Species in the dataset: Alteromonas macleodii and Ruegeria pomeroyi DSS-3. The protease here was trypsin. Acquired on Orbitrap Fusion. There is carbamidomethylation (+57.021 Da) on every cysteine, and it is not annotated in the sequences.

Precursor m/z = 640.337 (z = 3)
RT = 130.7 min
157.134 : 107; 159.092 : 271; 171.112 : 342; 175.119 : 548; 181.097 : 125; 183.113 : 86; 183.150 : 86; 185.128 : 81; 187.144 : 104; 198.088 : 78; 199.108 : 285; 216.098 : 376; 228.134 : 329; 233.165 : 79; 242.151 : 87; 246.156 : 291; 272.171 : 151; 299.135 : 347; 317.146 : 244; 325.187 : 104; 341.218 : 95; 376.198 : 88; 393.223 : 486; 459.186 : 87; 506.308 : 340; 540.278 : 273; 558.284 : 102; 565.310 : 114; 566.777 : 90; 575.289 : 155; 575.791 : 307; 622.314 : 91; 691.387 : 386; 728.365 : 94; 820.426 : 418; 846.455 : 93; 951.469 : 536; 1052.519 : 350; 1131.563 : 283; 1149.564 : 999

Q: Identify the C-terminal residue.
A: Arginine [R].

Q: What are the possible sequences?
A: TNTIGAVIPTMENAIFAR
How sure: 0.99
Not ruled out: none

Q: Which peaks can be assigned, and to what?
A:
internal AI-CO 157.134
internal IG 171.112
y1 175.119
internal PT-H2O 181.097
internal AI 185.128
b2-H2O 198.088
internal PT 199.108
b2 216.098
internal GAV 228.134
internal IGA 242.151
y2 246.156
b3-H2O 299.135
b3 317.146
internal IGAV 341.218
y3-NH3 376.198
y3 393.223
y4 506.308
b6-H2O 540.278
b6 558.284
y10-NH3++ 566.777
y10++ 575.289
y6 691.387
y7 820.426
y8 951.469
y9 1052.519
y10-H2O 1131.563
y10 1149.564